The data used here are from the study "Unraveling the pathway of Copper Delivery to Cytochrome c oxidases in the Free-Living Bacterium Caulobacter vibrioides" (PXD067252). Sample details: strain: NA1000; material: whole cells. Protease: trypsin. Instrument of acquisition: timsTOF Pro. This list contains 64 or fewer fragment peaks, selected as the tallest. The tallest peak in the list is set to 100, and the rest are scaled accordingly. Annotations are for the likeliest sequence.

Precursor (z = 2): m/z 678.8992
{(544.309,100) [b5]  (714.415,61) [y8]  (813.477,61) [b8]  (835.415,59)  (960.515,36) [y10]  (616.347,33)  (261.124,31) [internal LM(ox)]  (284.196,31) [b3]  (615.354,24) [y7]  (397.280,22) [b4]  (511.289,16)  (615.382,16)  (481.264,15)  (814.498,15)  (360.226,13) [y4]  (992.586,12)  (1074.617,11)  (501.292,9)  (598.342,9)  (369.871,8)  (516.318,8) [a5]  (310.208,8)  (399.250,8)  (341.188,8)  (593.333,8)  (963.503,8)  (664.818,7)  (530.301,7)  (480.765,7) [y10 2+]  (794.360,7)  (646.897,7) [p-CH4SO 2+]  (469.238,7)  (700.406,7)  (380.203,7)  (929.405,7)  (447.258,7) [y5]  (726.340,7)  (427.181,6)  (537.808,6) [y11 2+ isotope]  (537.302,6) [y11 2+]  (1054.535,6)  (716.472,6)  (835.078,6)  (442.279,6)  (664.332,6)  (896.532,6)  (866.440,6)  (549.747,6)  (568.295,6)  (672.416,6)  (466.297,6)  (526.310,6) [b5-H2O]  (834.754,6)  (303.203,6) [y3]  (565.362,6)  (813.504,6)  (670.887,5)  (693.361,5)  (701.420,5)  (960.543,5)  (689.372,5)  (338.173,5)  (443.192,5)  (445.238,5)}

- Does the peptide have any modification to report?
  Yes, this peptide has oxidation on M5.

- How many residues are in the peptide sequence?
  A total of 14 residues.

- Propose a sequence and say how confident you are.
  GLLLM(ox)VVAPSGVGK (almost certain, 99%)

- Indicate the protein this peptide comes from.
  Guanylate kinase (gmk, Q9A7N9), residues 10 to 23.

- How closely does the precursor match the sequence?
  The theoretical m/z is 678.8996, which gives an error of -0.6 ppm.

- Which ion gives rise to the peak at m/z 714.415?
  m/z: 714.415 | Ion: y8 | Description: the last 8 residues (VAPSGVGK), charge 1+

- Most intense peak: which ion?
  m/z 544.309 = b5; the first 5 residues (GLLLM), charge 1+.